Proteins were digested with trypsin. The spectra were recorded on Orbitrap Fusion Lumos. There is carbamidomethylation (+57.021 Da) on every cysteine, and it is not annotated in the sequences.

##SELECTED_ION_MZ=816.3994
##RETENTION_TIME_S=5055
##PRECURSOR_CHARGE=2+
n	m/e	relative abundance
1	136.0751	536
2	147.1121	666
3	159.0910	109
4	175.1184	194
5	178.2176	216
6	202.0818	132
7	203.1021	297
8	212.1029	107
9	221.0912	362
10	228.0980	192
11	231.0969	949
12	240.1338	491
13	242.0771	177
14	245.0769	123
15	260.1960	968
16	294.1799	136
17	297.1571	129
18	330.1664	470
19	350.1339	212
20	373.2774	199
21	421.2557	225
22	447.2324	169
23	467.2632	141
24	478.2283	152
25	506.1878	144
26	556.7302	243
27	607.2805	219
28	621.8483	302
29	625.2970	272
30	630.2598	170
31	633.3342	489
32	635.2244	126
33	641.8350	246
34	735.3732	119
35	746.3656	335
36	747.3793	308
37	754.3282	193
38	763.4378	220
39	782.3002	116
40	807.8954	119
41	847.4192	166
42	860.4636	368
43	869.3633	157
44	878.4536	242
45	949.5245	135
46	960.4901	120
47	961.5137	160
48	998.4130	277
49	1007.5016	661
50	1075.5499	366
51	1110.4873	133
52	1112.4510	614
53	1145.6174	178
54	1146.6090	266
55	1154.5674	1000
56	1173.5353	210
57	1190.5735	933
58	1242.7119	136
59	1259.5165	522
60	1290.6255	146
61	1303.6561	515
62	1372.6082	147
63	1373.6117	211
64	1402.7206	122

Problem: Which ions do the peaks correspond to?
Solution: 147.1121 [y(1)], 260.1960 [y(2)], 373.2774 [y(3)], 763.4378 [y(6)], 878.4536 [y(7)], 1007.5016 [y(8)], 1154.5674 [y(9)], 641.8350 [y(10)(2+)], 221.0912 [b(2)], 350.1339 [b(3)], 478.2283 [b(4)], 625.2970 [b(5)], 869.3633 [b(7)], 998.4130 [b(8)], 1112.4510 [b(9)], 556.7302 [b(9)(2+)], 1259.5165 [b(10)], 630.2598 [b(10)(2+)], 1372.6082 [b(11)], 607.2805 [b(5)-H2O], 245.0769 [int(ED)], 506.1878 [int(DENF)], 136.0751 [imm(Y)], 1373.6117 [b(11) M+1]

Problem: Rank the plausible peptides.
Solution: YGEKFEDENFILK - 99%

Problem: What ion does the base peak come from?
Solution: The peak at m/z 1154.5674 is the ion y(9), which here means the last 9 residues (FEDENFILK), charge 1+.